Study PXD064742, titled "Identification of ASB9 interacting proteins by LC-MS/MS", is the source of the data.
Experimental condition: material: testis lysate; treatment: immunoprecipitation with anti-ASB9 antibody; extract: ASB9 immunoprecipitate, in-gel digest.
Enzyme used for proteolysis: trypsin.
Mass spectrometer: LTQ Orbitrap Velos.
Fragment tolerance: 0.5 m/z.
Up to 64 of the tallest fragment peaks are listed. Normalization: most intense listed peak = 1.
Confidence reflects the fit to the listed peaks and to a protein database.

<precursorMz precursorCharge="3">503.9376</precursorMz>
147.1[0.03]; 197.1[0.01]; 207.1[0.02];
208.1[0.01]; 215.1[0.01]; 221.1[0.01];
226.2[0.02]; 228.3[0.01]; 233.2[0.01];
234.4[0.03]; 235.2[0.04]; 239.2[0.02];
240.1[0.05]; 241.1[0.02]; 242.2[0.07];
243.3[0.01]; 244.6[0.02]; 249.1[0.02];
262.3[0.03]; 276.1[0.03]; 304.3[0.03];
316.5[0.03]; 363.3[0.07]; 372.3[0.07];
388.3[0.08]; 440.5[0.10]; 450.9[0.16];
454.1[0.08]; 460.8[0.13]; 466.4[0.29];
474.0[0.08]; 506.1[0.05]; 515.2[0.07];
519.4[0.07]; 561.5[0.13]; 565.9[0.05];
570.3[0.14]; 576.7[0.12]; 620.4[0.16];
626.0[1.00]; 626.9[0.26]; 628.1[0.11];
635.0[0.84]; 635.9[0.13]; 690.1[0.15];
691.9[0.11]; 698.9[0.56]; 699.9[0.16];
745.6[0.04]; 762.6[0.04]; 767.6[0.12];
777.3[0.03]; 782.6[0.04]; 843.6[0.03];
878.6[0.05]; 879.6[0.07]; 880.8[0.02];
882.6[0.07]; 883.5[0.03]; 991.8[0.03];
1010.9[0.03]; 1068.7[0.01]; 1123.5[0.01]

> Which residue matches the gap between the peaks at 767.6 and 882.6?
For a gap of 115.0, the match is aspartate (D), with residue mass 115.0.

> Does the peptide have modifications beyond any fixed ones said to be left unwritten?
None.

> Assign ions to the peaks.
147.1: y1
388.3: y3
519.4: y4
620.4: y5
767.6: y6
882.6: y7
506.1: y8++
570.3: y9++
635.0: y10++
698.9: y11++
466.4: y11+++
242.2: b2
372.3: b6++
626.0: y10-H2O++
690.1: y11-H2O++
363.3: b6-H2O++
561.5: y9-H2O++ or b9++
883.5: y7 M+1

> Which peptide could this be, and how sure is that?
IKEEKDFTMLQK [confident, 99%]

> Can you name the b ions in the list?
b2 and b6.

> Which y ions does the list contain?
y1, y3, y4, y5, y6, y7, y8, y9, y10 and y11.

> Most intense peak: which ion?
The peak at m/z 626.0 comes from y10-H2O++, that is, the last 10 residues (EEKDFTMLQK), charge 2+ after loss of water.